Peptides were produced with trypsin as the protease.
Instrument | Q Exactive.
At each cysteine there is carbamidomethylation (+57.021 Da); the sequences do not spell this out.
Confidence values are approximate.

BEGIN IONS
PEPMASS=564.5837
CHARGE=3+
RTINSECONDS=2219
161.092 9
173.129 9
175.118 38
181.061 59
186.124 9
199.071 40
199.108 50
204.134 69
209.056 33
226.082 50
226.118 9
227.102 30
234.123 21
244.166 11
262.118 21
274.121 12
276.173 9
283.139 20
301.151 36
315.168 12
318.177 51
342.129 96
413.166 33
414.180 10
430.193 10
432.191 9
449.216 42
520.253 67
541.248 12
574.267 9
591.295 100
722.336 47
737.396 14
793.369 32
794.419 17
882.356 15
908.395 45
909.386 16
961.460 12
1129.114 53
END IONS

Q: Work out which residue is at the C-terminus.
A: K (lysine).

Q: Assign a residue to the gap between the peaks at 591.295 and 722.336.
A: A gap of 131.041 fits methionine (M), residue mass 131.040.

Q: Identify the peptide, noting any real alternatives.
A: ENPEDAKDAMAAMNGK (confidence 0.99)

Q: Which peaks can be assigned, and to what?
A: 186.12 (y(2)-H2O), 199.11 (internal PE-CO), 204.13 (y(2)), 226.08 (b(2)-H2O), 227.10 (internal PE), 274.12 (internal AMA), 301.15 (y(3)-NH3), 315.17 (internal DAK), 318.18 (y(3)), 342.13 (internal PED), 413.17 (internal PEDA), 430.19 (internal DAKD), 432.19 (y(4)-NH3), 449.22 (y(4)), 520.25 (y(5)), 574.27 (y(6)-NH3), 591.30 (y(6)), 722.34 (y(7)), 793.37 (y(8)), 908.40 (y(9))

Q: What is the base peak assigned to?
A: The ion at m/z 591.295 is y(6), corresponding to the last 6 residues (AAMNGK), charge 1+.

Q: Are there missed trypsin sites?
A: No cut occurred after K7, so the count is 1.

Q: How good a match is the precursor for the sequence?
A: That is an error of +0.1 ppm, since the calculated m/z is 564.5836.